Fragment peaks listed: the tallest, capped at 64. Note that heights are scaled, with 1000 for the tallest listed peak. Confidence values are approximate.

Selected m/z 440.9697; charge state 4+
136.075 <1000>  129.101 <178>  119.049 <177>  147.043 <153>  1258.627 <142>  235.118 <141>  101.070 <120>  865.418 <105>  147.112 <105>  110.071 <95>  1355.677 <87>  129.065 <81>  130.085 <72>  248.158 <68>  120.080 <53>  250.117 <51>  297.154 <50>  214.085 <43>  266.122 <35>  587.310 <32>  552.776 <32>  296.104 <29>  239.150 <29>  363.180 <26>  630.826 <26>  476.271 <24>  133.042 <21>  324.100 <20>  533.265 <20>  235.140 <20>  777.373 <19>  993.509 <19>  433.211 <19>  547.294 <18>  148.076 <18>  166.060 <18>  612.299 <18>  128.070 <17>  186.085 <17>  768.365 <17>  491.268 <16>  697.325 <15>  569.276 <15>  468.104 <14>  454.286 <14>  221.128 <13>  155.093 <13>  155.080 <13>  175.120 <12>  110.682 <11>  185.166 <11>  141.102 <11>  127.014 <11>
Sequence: YGANPHQKPAQC[+57.0215]YVK
Match probability: 99%
Next best: nothing close
Modified residues: carbamidomethylation on C12; Matched intensity: 72%; Cleavages seen: 9 of 14; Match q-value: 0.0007; Precursor neutral mass: 1759.850 Da; Order taken from the database: G2-N4, H6-Q7, C12-V14
Annotated peaks: {"147.112": "y1", "569.276": "y4", "697.325": "y5", "768.365": "y6", "865.418": "y7", "433.211": "y7(2+)", "993.509": "y8", "1258.627": "y10", "1355.677": "y11", "533.265": "y14(3+)", "129.101": "y1-H2O", "130.085": "y1-NH3", "552.776": "y9-NH3(2+)", "129.065": "int GA", "186.085": "int AN", "235.118": "int PH", "266.122": "int HQ", "296.104": "int C[+57.0215]Y-CO", "297.154": "int PAQ", "324.100": "int C[+57.0215]Y", "491.268": "int PHQK", "101.070": "imm Q", "110.071": "imm H", "133.042": "imm C(cam)", "136.075": "imm Y"}

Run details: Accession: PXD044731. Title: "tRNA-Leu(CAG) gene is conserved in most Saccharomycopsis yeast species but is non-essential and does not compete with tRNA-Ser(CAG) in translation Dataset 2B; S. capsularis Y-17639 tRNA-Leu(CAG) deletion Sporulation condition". The specimen is from Saccharomycopsis capsularis. The sample: strain: NRRL Y-17639; genotype: tRNA-Leu(CAG) deletion; material: cells; treatment: sporulation condition; medium: YM agar; time: 24 days at 25 °C. Digest: trypsin. Instrument | Q Exactive. Peaks come from MaxQuant's processed lists, in which most multiply charged fragments are given as 1+.